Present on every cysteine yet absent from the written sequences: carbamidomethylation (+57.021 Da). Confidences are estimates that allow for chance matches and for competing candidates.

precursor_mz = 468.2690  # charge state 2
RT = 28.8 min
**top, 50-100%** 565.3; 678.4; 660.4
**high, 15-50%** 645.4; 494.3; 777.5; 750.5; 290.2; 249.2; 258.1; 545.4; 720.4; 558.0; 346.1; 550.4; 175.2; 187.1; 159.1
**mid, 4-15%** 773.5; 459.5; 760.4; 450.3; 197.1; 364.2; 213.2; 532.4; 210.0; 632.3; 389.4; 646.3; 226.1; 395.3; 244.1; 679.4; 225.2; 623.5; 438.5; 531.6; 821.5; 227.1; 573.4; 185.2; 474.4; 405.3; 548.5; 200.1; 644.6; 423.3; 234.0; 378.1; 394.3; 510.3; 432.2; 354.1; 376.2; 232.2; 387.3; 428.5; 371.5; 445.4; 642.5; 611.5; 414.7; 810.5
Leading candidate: SAVLAVYGR
Confidence: 99%
Mods: none | Explained intensity: 36% | Neutral mass: 934.523 Da | Residues the ladder does not order: S1-A2
Ion assignments: 159.1 = b2 | 175.2 = y1 | 232.2 = y2 | 258.1 = b3 | 378.1 = y3-NH3 | 389.4 = y7++ | 395.3 = y3 | 459.5 = precursor-H2O++ | 494.3 = y4 | 565.3 = y5 | 678.4 = y6 | 679.4 = y6 13C | 777.5 = y7

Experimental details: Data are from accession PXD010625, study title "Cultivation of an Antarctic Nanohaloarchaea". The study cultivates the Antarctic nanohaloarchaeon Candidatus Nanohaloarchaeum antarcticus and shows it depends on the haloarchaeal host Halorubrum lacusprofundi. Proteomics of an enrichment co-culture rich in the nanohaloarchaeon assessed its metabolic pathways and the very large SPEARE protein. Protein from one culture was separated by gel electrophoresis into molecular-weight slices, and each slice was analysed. Recorded for this sample: run type: fraction series; organism: Candidatus Nanohaloarchaeum antarcticus with Halorubrum lacusprofundi (enrichment co-culture); material: cells (whole cell protein extract); extract: SDS-PAGE gel slice, in-gel trypsin digest; fraction: gel slice 175-315 kDa. The enzyme used for digestion was trypsin. Measurements were performed with Orbitrap Fusion Lumos as the instrument. MS2 resolution: low (0.5 m/z tolerance).